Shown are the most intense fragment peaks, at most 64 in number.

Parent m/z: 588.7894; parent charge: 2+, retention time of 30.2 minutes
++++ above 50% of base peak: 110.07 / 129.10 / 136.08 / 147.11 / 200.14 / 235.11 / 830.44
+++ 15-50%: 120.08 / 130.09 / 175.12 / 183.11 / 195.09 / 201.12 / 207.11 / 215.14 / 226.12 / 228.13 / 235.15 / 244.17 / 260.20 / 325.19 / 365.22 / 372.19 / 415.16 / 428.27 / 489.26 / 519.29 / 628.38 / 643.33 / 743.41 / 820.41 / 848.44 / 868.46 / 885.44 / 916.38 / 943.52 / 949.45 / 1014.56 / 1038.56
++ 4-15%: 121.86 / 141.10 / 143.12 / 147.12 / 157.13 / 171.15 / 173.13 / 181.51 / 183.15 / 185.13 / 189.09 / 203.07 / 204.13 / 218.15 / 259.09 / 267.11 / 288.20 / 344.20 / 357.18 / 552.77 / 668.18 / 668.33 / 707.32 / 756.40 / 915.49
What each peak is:
147.11  y1
707.32  y5
820.41  y6
949.45  y7
228.13  b2
357.18  b3
129.10  y1-H2O
130.09  y1-NH3
756.40  y6-CH4SO
885.44  y7-CH4SO
200.14  a2
110.07  imm. H
120.08  imm. F
Putative IDs:
- NLELFM[Oxidation]EHK: confident
Molecular formula: C52H81N13O16S | Calculated monoisotopic mass: 1175.5645 Da | Precursor mass error: -0.2 ppm | Matched intensity: 30% | Cleavages seen: 4 of 8 | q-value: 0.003 | Measured neutral mass: 1175.564 Da | Residues whose order the peaks leave open: N1-L2, F5-H8

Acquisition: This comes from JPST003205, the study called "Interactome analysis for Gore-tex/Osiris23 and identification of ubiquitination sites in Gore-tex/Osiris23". Derived from Drosophila melanogaster. Sample details: strain: Schneider 2 (S2) cells; material: cultured cells; medium: Sf-900II serum-free medium. Protein digestion was performed with trypsin.